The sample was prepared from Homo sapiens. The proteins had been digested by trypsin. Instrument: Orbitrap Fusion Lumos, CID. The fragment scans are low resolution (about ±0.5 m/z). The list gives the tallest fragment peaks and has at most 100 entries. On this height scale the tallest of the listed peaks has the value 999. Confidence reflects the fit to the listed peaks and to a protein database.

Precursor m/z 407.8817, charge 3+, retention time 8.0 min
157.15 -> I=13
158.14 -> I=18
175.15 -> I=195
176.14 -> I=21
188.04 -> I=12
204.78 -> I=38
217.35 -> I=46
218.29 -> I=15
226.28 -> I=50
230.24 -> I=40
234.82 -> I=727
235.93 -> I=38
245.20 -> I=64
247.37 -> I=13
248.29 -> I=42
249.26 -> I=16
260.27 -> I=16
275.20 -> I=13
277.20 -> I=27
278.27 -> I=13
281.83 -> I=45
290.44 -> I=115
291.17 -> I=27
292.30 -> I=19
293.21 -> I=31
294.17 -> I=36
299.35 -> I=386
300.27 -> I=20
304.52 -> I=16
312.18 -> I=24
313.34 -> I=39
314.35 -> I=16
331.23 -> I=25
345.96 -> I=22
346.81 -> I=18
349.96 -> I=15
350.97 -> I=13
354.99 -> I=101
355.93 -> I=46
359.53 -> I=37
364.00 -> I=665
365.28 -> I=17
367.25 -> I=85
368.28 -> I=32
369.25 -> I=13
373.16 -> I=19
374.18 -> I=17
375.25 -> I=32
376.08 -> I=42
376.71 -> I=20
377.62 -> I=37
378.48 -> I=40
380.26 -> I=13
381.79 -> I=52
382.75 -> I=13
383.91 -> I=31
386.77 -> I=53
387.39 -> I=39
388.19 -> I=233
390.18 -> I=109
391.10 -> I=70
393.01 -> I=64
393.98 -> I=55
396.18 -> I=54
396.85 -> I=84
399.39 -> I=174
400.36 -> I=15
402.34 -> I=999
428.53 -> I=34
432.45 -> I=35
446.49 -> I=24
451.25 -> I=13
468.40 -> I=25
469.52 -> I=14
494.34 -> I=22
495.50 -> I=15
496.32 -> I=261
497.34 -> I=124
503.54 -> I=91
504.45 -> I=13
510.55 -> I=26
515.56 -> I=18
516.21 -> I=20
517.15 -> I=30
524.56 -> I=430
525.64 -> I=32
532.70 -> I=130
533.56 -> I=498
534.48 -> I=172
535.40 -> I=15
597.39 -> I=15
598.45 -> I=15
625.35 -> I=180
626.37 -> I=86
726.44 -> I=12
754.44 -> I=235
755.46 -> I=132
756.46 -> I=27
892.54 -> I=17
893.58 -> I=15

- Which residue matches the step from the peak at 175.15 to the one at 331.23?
  Peak-to-peak difference 156.08; matches arginine (R), residue mass 156.10.

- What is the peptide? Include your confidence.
  1. (+229.16)-HEEEHRR 0.98

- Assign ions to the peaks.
  - y1, 175.15
- y3++, 234.82
- y4++, 299.35
- y2, 331.23
- y5++, 364.00
- b1, 367.25
- b2, 496.32
- b6++, 524.56
- b3, 625.35
- b3 13C, 626.37
- b4, 754.44
- b4 13C, 755.46

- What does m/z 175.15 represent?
  Identity of m/z 175.15: y1 - the last residue (R), charge 1+.

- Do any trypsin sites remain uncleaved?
  Missed cleavages: 1; C-terminal to R6.

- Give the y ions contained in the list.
  y1, y2, y3, y4 and y5.